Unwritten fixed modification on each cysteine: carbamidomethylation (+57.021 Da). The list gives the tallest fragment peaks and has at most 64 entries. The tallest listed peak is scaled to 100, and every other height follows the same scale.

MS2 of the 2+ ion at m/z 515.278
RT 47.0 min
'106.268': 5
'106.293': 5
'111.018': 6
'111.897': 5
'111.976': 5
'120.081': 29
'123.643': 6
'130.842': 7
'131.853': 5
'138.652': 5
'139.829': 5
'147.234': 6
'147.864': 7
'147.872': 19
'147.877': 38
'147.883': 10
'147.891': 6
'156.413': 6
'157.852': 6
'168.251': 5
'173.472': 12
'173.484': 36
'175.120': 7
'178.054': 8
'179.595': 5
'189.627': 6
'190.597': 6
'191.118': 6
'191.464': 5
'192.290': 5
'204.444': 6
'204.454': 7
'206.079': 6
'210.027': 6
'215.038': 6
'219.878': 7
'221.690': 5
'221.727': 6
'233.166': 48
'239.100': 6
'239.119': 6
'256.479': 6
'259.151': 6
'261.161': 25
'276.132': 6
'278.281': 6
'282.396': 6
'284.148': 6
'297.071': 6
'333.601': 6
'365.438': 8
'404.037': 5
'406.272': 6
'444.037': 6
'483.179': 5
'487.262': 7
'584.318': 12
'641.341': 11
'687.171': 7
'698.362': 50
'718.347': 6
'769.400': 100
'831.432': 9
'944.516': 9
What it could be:
1) LFAGGPPGTGR	99%
Modifications: none | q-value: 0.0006 | Source protein: NAD-dependent epimerase/dehydratase (DVU_2932, Q727C3) | Protein positions: 190-200 | Neutral mass: 1028.541 Da | Order not fixed by the main ion series: L1-F2, P7-G10
Fragment annotation: {"120.081": "immonium F", "175.120": "y1", "233.166": "a2", "261.161": "b2", "284.148": "y6-NH3++", "487.262": "y5", "584.318": "y6", "641.341": "y7", "698.362": "y8", "769.400": "y9"}

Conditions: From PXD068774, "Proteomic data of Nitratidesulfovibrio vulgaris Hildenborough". Origin (species): Nitratidesulfovibrio vulgaris str. Hildenborough. Sample details: strain: Hildenborough DSM 644; material: whole cell pellet; treatment: no sulfamethoxazole; dose: 0 µM; medium: hydrogen, acetate, sulfate; time: day 31, late stationary phase; extract: tryptic digest of crude extract. Cleavage enzyme: trypsin. Instrument and fragmentation method: Orbitrap Fusion, HCD.